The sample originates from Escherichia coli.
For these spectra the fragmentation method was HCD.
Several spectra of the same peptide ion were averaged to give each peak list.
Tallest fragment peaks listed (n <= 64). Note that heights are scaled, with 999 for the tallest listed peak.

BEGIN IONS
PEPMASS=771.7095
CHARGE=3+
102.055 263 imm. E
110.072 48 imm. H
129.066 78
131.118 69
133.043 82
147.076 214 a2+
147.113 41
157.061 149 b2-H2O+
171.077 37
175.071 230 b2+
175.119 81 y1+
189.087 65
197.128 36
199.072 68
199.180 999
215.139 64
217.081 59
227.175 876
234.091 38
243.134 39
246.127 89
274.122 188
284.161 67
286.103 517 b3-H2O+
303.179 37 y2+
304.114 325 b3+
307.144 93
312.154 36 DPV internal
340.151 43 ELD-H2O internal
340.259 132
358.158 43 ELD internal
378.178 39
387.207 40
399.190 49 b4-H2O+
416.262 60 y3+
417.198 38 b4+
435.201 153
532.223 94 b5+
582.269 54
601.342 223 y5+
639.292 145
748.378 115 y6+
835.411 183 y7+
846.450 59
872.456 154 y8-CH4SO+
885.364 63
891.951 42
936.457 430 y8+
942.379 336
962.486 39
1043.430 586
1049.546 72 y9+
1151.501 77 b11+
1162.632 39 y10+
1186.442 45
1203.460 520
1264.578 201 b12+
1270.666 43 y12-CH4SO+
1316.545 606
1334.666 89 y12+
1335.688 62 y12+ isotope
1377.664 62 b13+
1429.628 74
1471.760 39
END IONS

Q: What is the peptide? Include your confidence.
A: SSELDPVNHGDLITSM(ox)GQLQR (high, 99%)